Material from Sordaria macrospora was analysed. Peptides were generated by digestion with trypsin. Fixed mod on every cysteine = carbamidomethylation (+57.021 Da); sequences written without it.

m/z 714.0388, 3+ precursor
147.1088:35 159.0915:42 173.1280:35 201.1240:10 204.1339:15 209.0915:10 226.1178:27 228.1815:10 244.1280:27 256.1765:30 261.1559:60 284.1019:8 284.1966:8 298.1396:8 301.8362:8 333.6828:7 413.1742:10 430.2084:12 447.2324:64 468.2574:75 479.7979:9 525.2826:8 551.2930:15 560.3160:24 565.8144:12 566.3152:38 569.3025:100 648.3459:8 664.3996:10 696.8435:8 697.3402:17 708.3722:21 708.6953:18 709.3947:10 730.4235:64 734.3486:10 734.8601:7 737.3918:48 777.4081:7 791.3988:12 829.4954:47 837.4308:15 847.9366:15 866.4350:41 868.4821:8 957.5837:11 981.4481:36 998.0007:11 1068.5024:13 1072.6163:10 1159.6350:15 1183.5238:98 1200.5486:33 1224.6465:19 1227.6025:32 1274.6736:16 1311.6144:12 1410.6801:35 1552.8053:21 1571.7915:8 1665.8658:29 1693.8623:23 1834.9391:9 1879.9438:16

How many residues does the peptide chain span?
The peptide has 19 residues.

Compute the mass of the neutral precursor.
(m/z − 1.00728) × 3 = 2139.095 Da.

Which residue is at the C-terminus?
Lysine (K)

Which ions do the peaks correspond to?
y(2) +NK at 261.1559, y(3) +W at 447.2324, y(4) +I at 560.3160, y(6) +GL at 730.4235, y(7) +V at 829.4954, y(8) +K at 957.5837, y(9) +D at 1072.6163, y(10) +S at 1159.6350, y(11) +D at 1274.6736, y(14) +PAE at 1571.7915, b(2) +RV at 256.1765, b(4) +PD at 468.2574, b(5) +T at 569.3025, b(6)++ +P at 333.6828, b(7) +A at 737.3918, b(8) +E at 866.4350, b(9) +D at 981.4481, b(10) +S at 1068.5024, b(11) +D at 1183.5238, b(12) +K at 1311.6144, b(13) +V at 1410.6801, b(14)++ +G at 734.3486, b(16) +LI at 1693.8623, b(17) +W at 1879.9438, y(2)-NH3 at 244.1280, y(3)-NH3 at 430.2084, y(14)-H2O++ at 777.4081, b(4)-NH3++ at 226.1178, b(5)-H2O at 551.2930, b(6)-H2O at 648.3459, b(13)-H2O++ at 696.8435, b(13)-NH3++ at 697.3402, a(2) at 228.1815, a(7) at 709.3947, a(16) at 1665.8658, p-NH3+++ at 708.3722, internal GLI at 284.1966, internal PAE at 298.1396, imm. W at 159.0915

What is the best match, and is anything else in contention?
1. RVPDTPAEDSDKVGLIWNK, 99%

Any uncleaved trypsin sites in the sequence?
Cleavage did not occur after R1 and K12; the total is 2.

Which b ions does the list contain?
b2, b4, b5, b6, b7, b8, b9, b10, b11, b12, b13, b14, b16 and b17.